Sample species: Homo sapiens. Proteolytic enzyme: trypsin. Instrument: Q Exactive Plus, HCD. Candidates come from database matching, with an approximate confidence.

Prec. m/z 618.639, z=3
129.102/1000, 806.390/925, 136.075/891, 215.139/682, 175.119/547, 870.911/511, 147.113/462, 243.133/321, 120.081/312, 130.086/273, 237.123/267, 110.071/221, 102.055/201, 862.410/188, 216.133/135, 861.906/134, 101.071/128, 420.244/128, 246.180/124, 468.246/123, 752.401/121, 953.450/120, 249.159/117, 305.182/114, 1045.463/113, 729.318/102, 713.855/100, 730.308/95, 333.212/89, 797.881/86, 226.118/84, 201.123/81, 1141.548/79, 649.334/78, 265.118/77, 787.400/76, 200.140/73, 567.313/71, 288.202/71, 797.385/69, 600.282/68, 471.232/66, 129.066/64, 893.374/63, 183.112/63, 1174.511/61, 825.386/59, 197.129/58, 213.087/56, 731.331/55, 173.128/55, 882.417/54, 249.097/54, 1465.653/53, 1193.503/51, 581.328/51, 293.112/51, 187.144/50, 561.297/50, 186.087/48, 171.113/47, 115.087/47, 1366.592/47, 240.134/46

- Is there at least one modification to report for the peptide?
  None.

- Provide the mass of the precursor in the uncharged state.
  Take the m/z, subtract 1.00728, multiply what remains by 3, and you get 1852.895 Da.

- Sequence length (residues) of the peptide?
  Residue count: 16.

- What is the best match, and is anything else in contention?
  #1 IEGQERPQEGYFSSVK | 99%

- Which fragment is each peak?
  129.10 [y1-H2O]; 806.39 [y14^2]; 136.08 [imm Y]; 215.14 [a2]; 870.91 [y15^2]; 147.11 [y1]; 243.13 [b2]; 120.08 [imm F]; 130.09 [y1-NH3]; 102.06 [imm E]; 862.41 [y15-H2O^2 M+1]; 861.91 [y15-H2O^2]; 101.07 [imm Q]; 420.24 [y4]; 246.18 [y2]; 713.86 [y12^2]; 333.21 [y3]; 797.88 [y14-NH3^2]; 226.12 [internal-PQ]; 1141.55 [y10]; 649.33 [y11^2]; 787.40 [y7]; 567.31 [y5]; 797.39 [y14-H2O^2]; 471.23 [internal-GQER]; 186.09 [internal-GQ]